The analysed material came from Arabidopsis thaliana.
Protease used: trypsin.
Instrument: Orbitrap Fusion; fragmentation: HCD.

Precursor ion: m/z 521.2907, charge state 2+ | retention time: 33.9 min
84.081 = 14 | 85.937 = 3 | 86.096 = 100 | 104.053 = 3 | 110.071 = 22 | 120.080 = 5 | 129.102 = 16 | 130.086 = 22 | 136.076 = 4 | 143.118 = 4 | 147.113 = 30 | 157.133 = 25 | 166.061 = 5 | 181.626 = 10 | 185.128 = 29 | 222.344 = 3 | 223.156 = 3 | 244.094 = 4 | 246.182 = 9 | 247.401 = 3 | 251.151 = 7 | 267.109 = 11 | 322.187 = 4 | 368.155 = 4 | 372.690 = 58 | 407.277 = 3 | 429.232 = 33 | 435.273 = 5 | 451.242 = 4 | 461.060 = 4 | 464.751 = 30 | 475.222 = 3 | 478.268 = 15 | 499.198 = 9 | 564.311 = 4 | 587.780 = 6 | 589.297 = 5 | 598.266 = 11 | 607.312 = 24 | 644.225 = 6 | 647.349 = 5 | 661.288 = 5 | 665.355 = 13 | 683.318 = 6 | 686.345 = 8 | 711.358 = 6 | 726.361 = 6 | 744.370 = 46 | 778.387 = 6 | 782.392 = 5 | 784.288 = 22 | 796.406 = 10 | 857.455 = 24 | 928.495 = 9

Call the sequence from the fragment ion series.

The precursor at m/z 521.2907 with charge 2+ has a neutral mass of 1040.567 Da.

y series read C-terminus first; origin at water plus a proton (19.018):
y1 147.113: +128.095 = K
y2 246.182: +99.069 = V
y4 478.268: +232.086 = a gap consistent with M + T
y5 607.312: +129.044 = E
y6 744.370: +137.058 = H
y7 857.455: +113.085 = L/I
y8 928.495: +71.040 = A
Spacing between the final y ion and MH+: 113.08 = L/I

b ions: N-terminus first, starting mass one proton (1.007):
b2 185.128: +184.121 = a gap consistent with A + L/I
b4 435.273: +250.145 = a gap consistent with H + L/I
b5 564.311: +129.038 = E
b6 665.355: +101.044 = T
b7 796.406: +131.051 = M
From the last b ion up to MH+ less water: 227.16 = a gap consistent with A + R, or K + V

The peptide matched here is IAIHETMVK; its mass is calculated as 1040.569 Da. The ladders do not distinguish L from I.

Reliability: confident
Ions assigned:
86.10  immonium L/I
372.69  y6^2+
744.37  y6
429.23  y7^2+
147.11  y1
464.75  y8^2+
185.13  b2
157.13  a2
857.46  y7
607.31  y5
110.07  immonium H
130.09  y1-NH3
129.10  y1-H2O
478.27  y4
84.08  immonium K-NH3
665.36  b6
267.11  int HE
796.41  b7
928.50  y8
499.20  int HETM
246.18  y2
251.15  int IH
726.36  y6-H2O
778.39  b7-H2O
647.35  b6-H2O
589.30  y5-H2O
435.27  b4
564.31  b5
368.16  int HET
322.19  int AIH
407.28  a4
104.05  immonium M
223.16  int IH-CO